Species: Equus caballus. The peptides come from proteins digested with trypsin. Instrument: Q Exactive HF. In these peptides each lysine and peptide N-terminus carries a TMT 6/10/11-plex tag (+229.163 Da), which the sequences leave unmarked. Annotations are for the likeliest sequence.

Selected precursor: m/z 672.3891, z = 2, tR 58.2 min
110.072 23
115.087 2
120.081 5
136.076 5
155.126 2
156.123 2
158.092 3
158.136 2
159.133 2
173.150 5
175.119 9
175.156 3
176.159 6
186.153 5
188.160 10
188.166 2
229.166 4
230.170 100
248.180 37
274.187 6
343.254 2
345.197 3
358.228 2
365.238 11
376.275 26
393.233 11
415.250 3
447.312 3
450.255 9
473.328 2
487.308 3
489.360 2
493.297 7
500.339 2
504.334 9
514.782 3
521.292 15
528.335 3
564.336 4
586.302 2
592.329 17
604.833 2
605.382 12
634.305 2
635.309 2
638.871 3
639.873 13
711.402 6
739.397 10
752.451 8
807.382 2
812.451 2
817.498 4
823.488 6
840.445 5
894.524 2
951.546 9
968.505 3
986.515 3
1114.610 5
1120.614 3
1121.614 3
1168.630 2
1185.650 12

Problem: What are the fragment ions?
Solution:
376.275 y1
504.334 y2
605.382 y3
752.451 y4
823.488 y5
894.524 y6
951.546 y7
393.233 b1
450.255 b2
521.292 b3
592.329 b4
739.397 b5
840.445 b6
968.505 b7
487.308 y2-17
365.238 a1
493.297 a3
564.336 a4
711.402 a5
812.451 a6
120.081 Imm-F
136.076 Imm-Y
230.170 cleaved tag

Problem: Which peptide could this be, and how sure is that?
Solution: YGAAFTQK (almost certain, 99%)